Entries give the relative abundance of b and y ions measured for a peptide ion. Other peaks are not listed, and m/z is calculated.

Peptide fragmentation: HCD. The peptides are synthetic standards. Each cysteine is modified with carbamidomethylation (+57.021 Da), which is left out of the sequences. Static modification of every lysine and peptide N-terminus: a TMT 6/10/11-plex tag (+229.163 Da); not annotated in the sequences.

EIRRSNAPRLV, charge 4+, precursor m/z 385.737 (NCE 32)
[118.086,10.0] <y1>
[231.170,11.0] <y2>
[242.666,8.0] <y4++>
[262.171,8.0] <b4+++>
[314.703,5.0] <b3++>
[329.196,17.0] <b6+++>
[335.206,3.0] <y6++>
[352.875,10.0] <b7+++>
[359.213,85.0] <b1>
[387.271,12.0] <y3>
[394.579,100.0] <y10+++>
[436.269,7.0] <b5++>
[437.260,3.0] <b9+++>
[456.772,6.0] <y8++>
[484.324,69.0] <y4>
[493.291,5.0] <b6++>
[555.361,7.0] <y5>
[577.336,5.0] <b8++>
[669.404,4.0] <y6>
[756.436,3.0] <y7>

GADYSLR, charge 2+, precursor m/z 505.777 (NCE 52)
[175.119,56.0] <y1>
[287.192,11.0] <b1>
[288.203,6.0] <y2>
[358.229,12.0] <b2>
[473.256,100.0] <b3>
[538.298,18.0] <y4>
[636.319,11.0] <b4>
[653.325,2.0] <y5>
[723.351,4.0] <b5>

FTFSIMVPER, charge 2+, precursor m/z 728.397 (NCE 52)
[175.119,100.0] <y1>
[304.162,4.0] <y2>
[377.239,51.0] <b1>
[401.214,28.0] <y3>
[478.286,44.0] <b2>
[500.283,5.0] <y4>
[625.355,41.0] <b3>
[631.323,4.0] <y5>
[712.387,65.0] <b4>
[825.471,8.0] <b5>
[831.439,2.0] <y7>
[956.511,2.0] <b6>

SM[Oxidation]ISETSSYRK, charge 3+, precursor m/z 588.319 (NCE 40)
[266.692,2.0] <y2++>
[317.202,49.0] <b1>
[348.224,18.4] <y3++>
[376.276,93.9] <y1>
[391.740,16.3] <y4++>
[435.256,34.7] <y5++>
[464.238,26.5] <b2>
[485.780,100.0] <y6++>
[550.301,28.6] <y7++>
[577.322,59.2] <b3>
[593.817,36.7] <y8++>
[650.359,34.7] <y9++>
[664.354,18.4] <b4>
[782.472,6.1] <y4>
[793.396,14.3] <b5>
[869.504,12.2] <y5>
[894.444,4.1] <b6>
[970.552,16.3] <y6>
[981.476,4.1] <b7>
[1099.594,16.3] <y7>
[1186.627,40.8] <y8>
[1299.711,4.1] <y9>

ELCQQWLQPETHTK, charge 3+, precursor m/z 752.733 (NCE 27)
[307.695,7.4] <y3++>
[358.219,14.8] <y4++>
[359.213,3.7] <b1>
[376.276,11.1] <y1>
[471.266,100.0] <y6++>
[477.323,25.9] <y2>
[535.296,7.4] <y7++>
[591.838,7.4] <y8++>
[614.382,14.8] <y3>
[632.328,11.1] <b3>
[684.877,3.7] <y9++>
[715.430,14.8] <y4>
[760.386,14.8] <b4>
[844.473,7.4] <y5>
[888.445,48.1] <b5>
[890.438,7.4] <b12++>
[941.525,74.1] <y6>
[1069.584,7.4] <y7>
[1074.524,14.8] <b6>
[1182.668,3.7] <y8>
[1187.608,14.8] <b7>
[1315.667,14.8] <b8>

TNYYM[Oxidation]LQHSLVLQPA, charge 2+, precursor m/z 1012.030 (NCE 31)
[187.108,18.0] <y2>
[315.166,2.0] <y3>
[331.218,3.0] <b1>
[445.261,3.0] <b2>
[608.324,5.0] <b3>
[648.816,42.0] <b8++>
[692.332,95.0] <b9++>
[708.371,17.0] <y12++>
[748.874,69.0] <b10++>
[771.387,9.0] <b4>
[789.903,10.0] <y13++>
[798.408,100.0] <b11++>
[854.950,35.0] <b12++>
[918.423,10.0] <b5>
[918.979,26.0] <b13++>
[967.506,8.0] <b14++>
[1031.507,7.0] <b6>
[1159.566,22.0] <b7>
[1296.624,4.0] <b8>
[1383.656,1.0] <b9>
[1496.740,1.0] <b10>
[1595.809,3.0] <b11>